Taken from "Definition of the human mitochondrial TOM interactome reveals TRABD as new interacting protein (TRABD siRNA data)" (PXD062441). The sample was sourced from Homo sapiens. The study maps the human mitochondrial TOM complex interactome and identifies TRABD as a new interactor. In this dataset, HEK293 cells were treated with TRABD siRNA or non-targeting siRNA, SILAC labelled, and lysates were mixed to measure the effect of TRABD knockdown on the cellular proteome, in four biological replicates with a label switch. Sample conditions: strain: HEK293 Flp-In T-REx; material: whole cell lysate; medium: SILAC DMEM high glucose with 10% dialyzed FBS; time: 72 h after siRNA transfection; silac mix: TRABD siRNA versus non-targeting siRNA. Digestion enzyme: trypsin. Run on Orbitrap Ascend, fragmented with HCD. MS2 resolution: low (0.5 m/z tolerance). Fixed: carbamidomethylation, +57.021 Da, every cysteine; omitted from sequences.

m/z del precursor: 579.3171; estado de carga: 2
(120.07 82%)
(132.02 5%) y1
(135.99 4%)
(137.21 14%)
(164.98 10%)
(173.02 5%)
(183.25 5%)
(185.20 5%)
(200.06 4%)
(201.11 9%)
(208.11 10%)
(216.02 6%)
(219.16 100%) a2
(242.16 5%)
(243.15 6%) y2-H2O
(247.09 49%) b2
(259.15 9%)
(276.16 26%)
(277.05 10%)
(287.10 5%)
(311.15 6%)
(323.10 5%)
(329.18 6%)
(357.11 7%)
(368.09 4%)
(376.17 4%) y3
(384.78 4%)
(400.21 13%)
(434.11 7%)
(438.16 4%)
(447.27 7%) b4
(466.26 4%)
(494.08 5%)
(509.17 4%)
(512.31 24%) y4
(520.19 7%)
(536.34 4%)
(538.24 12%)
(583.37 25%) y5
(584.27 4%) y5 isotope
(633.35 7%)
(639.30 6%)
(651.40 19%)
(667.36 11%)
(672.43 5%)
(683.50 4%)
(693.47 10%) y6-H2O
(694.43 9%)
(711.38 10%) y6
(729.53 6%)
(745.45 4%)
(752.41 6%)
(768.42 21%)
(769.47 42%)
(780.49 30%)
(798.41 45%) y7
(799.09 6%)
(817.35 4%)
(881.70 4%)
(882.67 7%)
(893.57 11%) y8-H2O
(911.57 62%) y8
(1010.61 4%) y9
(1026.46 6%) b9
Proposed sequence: FVLSQAK[+8.0142]DEL - firm
PTMs: a heavy SILAC label on K7 | Chemical formula: C46[13C]6H84N10[15N]2O17 | Precursor mass error: -2.0 ppm | Explained intensity: 43% | Backbone bonds with an ion: 8 of 9 | Protein's organism: Homo sapiens | Measured neutral mass: 1156.620 Da | Order not fixed by the main ion series: D8-E9